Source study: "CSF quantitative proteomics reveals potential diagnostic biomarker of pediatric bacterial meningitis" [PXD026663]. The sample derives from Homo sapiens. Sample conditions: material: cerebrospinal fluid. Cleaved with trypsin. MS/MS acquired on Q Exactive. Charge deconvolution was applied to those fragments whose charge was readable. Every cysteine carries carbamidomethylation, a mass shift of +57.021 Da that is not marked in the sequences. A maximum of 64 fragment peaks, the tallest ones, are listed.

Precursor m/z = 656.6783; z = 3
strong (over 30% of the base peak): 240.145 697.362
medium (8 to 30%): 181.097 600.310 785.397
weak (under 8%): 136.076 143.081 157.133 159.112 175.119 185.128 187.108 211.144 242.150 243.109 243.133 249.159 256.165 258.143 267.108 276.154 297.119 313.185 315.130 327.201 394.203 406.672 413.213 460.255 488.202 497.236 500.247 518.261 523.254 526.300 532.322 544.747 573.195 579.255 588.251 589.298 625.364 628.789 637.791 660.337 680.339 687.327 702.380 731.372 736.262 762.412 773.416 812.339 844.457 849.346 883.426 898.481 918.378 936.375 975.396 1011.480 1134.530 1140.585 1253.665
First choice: AALEGFLAALQADPPQAER, high, 99%
Chemical formula: C87H138N24O28; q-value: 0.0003; Source protein: Amyloid beta precursor like protein 1 (APLP1, P51693); Taxon: Homo sapiens; Neutral mass: 1967.013 Da; Order not fixed by the main ion series: E4-F6, A12-D13, P15-E18
Peak assignments: y1 (175.119) | y5 (600.310) | y6 (697.362) | y8 (883.426) | y9 (1011.480) | b2 (143.081) | b3 (256.165) | b6 (589.298) | b7 (702.380) | b8 (773.416) | b9 (844.457) | y6-NH3 (680.339) | y9-H2O^2 (497.236) | internal-AL-CO (157.133) | internal-AL (185.128) | internal-LQ (242.150) | internal-LE (243.133) | internal-ALQ (313.185) | internal-QAD (315.130) | internal-PPQAE (523.254)